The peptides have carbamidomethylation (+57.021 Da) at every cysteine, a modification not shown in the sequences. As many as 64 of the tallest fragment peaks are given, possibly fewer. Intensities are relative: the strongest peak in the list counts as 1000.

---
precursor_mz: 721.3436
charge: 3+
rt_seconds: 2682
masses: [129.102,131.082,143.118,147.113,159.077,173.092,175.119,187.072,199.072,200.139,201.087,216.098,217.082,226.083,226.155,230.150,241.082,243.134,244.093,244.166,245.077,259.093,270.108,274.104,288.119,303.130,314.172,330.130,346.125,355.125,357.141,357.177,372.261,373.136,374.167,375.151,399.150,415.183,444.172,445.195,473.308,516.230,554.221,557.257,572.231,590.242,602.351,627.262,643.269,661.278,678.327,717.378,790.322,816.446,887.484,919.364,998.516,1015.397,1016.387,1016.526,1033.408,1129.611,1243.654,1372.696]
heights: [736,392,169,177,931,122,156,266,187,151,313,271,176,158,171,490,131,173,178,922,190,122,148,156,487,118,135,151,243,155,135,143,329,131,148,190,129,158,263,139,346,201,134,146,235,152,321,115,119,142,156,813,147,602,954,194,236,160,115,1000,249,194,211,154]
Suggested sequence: TGESSQAEENIEAVDETKPK (99%)
PTMs: none | Chemical formula: C88H144N24O39 | Calculated monoisotopic mass: 2161.0023 Da | Matched intensity: 92% | Bond coverage: 17 of 19 | Protein's organism: Homo sapiens | Measured neutral mass: 2161.009 Da
Marked peaks: 1016.526 y9; 887.484 y8; 159.077 b2; 244.166 y2; 717.378 y6; 129.102 y1-H2O; 816.446 y7; 230.150 internal-TK; 288.119 b3; 131.082 a2; 473.308 y4; 372.261 y3; 602.351 y5; 201.087 internal-AE; 216.098 internal-SQ; 187.072 internal-GE; 444.172 b5-H2O; 1033.408 b10; 346.125 internal-DET; 998.516 y9-H2O; 572.231 b6-H2O; 1243.654 y11; 919.364 b9; 1129.611 y10; 245.077 internal-DE; 375.151 b4; 199.072 internal-ES-H2O; 244.093 internal-EN; 147.113 y1; 217.082 internal-ES; 243.134 internal-IE; 226.155 y2-H2O; 1015.397 b10-H2O; 226.083 internal-EN-H2O; 415.183 internal-EAVD; 274.104 internal-GES; 355.125 internal-EEN-H2O; 1372.696 y12; 590.242 b6; 330.130 internal-AEE; 270.108 b3-H2O; 374.167 internal-SSQA; 790.322 b8; 357.177 internal-ENI; 661.278 b7; 445.195 internal-VDET; 314.172 internal-IEA; 357.141 b4-H2O; 373.136 internal-EEN; 241.082 internal-EE-H2O; 259.093 internal-EE; 173.092 internal-AE-CO; 643.269 b7-H2O; 303.130 internal-SSQ; 1016.387 b10-NH3

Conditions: The specimen is from Homo sapiens. Experimental condition: clinical group: histologically normal; time: fetal; material: brain; extract: basic reversed-phase peptide fractionation; method: basic reversed-phase fractionation, LTQ Orbitrap Elite; fraction: 16. The fragments were produced by HCD.